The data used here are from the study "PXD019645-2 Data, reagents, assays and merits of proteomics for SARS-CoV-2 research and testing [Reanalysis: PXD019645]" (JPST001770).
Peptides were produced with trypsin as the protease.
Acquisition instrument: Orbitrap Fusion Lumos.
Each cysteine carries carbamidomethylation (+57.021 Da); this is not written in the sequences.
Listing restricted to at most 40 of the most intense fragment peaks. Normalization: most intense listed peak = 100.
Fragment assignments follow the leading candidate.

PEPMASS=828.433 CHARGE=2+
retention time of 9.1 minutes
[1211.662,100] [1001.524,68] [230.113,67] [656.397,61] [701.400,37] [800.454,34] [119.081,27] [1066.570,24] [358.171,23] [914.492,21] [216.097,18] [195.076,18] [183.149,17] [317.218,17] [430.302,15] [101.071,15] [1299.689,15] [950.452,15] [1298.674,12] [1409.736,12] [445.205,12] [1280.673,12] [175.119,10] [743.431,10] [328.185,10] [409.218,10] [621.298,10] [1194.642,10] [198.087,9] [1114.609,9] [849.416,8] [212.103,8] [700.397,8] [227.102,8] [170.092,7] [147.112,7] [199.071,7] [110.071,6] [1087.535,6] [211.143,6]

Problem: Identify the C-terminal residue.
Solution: Lysine (K)

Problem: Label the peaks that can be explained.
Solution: 147.112 y1, 317.218 y3, 430.302 y4, 656.397 y6, 743.431 y7, 800.454 y8, 914.492 y9, 1001.524 y10, 1114.609 y11, 1211.662 y12, 230.113 b2, 358.171 b3, 445.205 b4, 1194.642 y12-NH3, 1280.673 y13-H2O, 1409.736 y14-NH3, 212.103 b2-H2O, 183.149 internal PI-CO, 198.087 internal QS-H2O, 211.143 internal PI, 216.097 internal QS, 227.102 internal PE, 101.071 Q immonium

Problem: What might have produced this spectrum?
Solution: TQQSPISNGSPELGIK (confident)

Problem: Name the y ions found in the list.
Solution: y1, y3, y4, y6, y7, y8, y9, y10, y11 and y12.

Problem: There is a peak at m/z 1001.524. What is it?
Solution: Ion: y10. m/z: 1001.524. Corresponds to the last 10 residues (SNGSPELGIK), charge 1+.